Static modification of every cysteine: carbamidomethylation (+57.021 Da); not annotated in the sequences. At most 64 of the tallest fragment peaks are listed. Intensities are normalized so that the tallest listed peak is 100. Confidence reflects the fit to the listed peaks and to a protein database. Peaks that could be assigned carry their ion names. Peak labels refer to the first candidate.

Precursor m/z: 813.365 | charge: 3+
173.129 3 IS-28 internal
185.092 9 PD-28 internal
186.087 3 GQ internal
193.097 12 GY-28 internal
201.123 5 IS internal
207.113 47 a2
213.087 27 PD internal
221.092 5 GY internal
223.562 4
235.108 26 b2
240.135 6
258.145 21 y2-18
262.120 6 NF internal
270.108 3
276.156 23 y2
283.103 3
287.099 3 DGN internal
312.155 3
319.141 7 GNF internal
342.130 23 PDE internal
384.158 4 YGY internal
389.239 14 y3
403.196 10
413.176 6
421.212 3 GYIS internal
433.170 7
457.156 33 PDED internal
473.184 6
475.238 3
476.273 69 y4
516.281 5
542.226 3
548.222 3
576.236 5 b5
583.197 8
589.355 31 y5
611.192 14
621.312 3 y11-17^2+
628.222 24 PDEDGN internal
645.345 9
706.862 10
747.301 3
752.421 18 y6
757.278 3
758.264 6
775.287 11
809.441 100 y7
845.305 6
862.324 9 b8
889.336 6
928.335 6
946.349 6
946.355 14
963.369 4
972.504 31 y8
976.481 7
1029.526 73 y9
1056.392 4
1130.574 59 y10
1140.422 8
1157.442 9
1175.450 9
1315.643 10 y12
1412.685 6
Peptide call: YAPDEDGNFNGQTGYGYISIEK
Confidence: 0.99
Calculated monoisotopic mass: 2437.0710 Da
Bonds covered: 13 of 21
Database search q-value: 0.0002
From protein: Gfo/Idh/MocA-like oxidoreductase N-terminal domain-containing protein (BJF96_g6071, A0A2J8C1F0)
Location: 335-356
Neutral mass: 2437.073 Da

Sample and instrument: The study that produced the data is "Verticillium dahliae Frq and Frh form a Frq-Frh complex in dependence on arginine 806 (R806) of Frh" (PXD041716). Species: Verticillium dahliae JR2. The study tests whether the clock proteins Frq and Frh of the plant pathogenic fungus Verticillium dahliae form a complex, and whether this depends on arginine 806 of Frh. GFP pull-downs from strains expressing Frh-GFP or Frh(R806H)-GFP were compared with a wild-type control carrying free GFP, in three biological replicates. Sample details: strain: JR2; material: mycelium; medium: simulated xylem medium; time: 2 days; extract: GFP pull-down eluate. Protease for the digest: trypsin. MS/MS acquired on Q Exactive HF. Multiply charged fragments may be listed at their singly charged m/z, since the data were charge-deconvoluted.